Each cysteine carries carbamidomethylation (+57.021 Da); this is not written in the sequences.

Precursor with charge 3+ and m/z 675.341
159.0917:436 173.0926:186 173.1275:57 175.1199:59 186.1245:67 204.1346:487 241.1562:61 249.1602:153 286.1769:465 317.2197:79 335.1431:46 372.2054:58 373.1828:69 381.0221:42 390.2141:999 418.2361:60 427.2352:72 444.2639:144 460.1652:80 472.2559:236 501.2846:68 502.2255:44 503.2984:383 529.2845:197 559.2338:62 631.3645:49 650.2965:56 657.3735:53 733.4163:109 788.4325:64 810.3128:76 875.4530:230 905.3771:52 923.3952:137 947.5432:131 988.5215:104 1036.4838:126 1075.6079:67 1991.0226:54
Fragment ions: 204.1346 -> y2 +GK, 317.2197 -> y3 +L, 875.4530 -> y8, 988.5215 -> y9 +I, 810.3128 -> b6, 923.3952 -> b7 +L, 1036.4838 -> b8 +L, 186.1245 -> y2-H2O, 905.3771 -> b7-H2O
Likeliest peptide: YNDKECLLISNEEVLGK [fairly confident]
PTMs: only the fixed ones; Chemical formula: C87H142N22O31S; Monoisotopic mass: 2022.9932 Da; Backbone bonds with an ion: 6 of 16; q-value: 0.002; Order not fixed by the main ion series: Y1-C6, S10-V14, G16-K17

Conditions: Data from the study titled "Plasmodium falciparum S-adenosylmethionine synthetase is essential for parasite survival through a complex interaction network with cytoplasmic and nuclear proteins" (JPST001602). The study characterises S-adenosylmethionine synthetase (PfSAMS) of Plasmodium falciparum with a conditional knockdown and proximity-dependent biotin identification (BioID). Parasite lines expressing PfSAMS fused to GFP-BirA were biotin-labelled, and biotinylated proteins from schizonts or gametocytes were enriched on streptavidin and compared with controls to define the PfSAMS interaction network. Recorded for this sample: organism: Plasmodium falciparum; strain: NF54; extract: streptavidin pull-down of biotinylated proteins; method: nanoLC-MS/MS Orbitrap Exploris 480 DDA positive mode. The enzyme used for digestion was trypsin. The method of fragmentation was HCD.